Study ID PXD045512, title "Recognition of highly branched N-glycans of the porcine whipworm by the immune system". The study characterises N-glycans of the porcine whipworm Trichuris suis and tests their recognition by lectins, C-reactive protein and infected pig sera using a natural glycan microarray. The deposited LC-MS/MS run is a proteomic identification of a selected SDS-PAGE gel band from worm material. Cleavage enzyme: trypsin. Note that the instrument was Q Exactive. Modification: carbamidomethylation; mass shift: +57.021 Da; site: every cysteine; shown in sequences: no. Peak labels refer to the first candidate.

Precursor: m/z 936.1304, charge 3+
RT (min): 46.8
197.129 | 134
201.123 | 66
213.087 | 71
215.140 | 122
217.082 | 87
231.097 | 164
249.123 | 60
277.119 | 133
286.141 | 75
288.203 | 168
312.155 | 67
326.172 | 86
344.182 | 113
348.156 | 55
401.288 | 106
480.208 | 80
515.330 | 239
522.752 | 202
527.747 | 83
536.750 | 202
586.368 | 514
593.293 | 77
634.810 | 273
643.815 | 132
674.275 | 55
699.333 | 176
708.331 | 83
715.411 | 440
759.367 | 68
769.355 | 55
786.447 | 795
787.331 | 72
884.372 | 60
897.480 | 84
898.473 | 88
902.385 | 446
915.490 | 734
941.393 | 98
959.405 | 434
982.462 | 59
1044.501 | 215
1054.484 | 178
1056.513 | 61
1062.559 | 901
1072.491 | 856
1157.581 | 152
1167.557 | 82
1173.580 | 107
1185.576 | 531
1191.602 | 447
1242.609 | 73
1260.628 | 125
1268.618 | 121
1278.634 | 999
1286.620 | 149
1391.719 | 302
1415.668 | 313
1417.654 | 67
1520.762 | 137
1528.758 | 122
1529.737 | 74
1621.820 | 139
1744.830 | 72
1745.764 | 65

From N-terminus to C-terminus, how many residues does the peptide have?
The peptide has 25 residues.

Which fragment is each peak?
y2 at 288.203; y3 at 401.288; y4 at 515.330; y5 at 586.368; y6 at 715.411; y7 at 786.447; y8 at 915.490; y9 at 1062.559; y10 at 1191.602; y11 at 1278.634; y12 at 1391.719; y13 at 1520.762; y14 at 1621.820; b6 at 674.275; b8 at 902.385; b9 at 959.405; b9^2 at 480.208; b10 at 1072.491; b10^2 at 536.750; b11 at 1185.576; b11^2 at 593.293; b12 at 1286.620; b12^2 at 643.815; b13 at 1415.668; b13^2 at 708.331; b14 at 1528.758; b16 at 1744.830; y8-H2O at 897.480; y8-NH3 at 898.473; y11-H2O at 1260.628; b7-H2O at 769.355; b8-H2O at 884.372; b9-H2O at 941.393; b10-H2O at 1054.484; b10-H2O^2 at 527.747; b11-H2O at 1167.557; b12-H2O at 1268.618; b12-H2O^2 at 634.810; b13-H2O^2 at 699.333; a10 at 1044.501; a11 at 1157.581; internal LT-H2O at 197.129; internal SI at 201.123; internal TQ(+0.98)-H2O at 213.087; internal LT at 215.140; internal ES at 217.082; internal TQ(+0.98) at 231.097; internal EF-CO at 249.123; internal EF at 277.119; internal IDG at 286.141; internal LTQ(+0.98)-H2O at 326.172; internal LTQ(+0.98) at 344.182; internal FEA at 348.156

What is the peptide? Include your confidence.
EGDRESIDGLLTQ(+0.98)LSEFEAEANLLR
Match probability: 99%

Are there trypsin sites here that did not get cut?
1 found, after R4.

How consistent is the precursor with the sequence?
Theoretical m/z = 936.1296, thus error = +0.9 ppm.